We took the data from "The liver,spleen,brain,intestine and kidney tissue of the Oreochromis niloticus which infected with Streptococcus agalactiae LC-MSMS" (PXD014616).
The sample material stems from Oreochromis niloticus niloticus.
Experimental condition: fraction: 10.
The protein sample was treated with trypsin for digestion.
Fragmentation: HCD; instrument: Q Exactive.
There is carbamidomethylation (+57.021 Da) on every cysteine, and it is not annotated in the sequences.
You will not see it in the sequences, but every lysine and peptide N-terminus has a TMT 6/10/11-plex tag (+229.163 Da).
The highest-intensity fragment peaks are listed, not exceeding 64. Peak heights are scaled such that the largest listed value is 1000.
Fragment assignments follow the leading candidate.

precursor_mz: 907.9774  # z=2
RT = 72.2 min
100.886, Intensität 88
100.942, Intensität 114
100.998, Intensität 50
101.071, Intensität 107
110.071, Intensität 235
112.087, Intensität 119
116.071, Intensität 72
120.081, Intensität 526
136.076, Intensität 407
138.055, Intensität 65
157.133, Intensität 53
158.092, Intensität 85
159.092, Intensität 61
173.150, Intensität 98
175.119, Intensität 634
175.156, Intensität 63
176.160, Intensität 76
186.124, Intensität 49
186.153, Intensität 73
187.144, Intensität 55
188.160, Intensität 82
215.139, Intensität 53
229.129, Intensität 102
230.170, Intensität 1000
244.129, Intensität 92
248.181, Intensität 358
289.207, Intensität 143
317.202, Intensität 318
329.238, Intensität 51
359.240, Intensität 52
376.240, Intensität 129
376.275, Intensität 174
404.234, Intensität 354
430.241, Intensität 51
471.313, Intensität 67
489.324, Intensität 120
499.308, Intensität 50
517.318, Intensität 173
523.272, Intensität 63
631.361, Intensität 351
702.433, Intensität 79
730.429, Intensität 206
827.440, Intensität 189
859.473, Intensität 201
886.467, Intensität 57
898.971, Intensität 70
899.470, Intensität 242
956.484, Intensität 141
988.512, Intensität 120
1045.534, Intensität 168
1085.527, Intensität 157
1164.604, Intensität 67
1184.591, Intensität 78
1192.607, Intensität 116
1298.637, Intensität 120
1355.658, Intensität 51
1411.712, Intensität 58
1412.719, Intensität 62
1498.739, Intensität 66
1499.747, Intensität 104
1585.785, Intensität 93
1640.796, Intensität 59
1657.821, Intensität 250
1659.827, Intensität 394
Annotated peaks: 175.119 = y1 +R | 359.240 = y3 +LA | 827.440 = y7 | 956.484 = y8 +E | 1085.527 = y9 +E | 1184.591 = y10 +V | 1298.637 = y11 +N | 1411.712 = y12 +I | 317.202 = b1 +S | 404.234 = b2 +S | 517.318 = b3 +I | 631.361 = b4 +N | 730.429 = b5 +V | 859.473 = b6 +E | 988.512 = b7 +E | 1045.534 = b8 +G | 1192.607 = b9 +F | 1355.658 = b10 +Y | 158.092 = y1-NH3 | 229.129 = y2-NH3 | 499.308 = b3-H2O | 289.207 = a1 | 376.240 = a2 | 489.324 = a3 | 702.433 = a5 | 1164.604 = a9 | 898.971 = precursor-H2O++ | 899.470 = precursor-NH3++ | 187.144 = int TL-CO | 215.139 = int TL | 112.087 = imm R-NH3 | 120.081 = imm F | 136.076 = imm Y | 230.170 = whole tag | 1412.719 = y12 isotope
Candidate: SSINVEEGFYTLAR 0.99
Modified residues: only the fixed ones
Theoretical neutral mass: 1813.9413 Da
Error: -0.6 ppm
Explained intensity: 68%
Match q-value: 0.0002
Source protein: small monomeric GTPase (LOC100692392, I3J5G6)
Protein positions: 174-187
Protein's organism: Oreochromis niloticus
Observed mass: 1813.940 Da
Order not fixed by the main ion series: L12-A13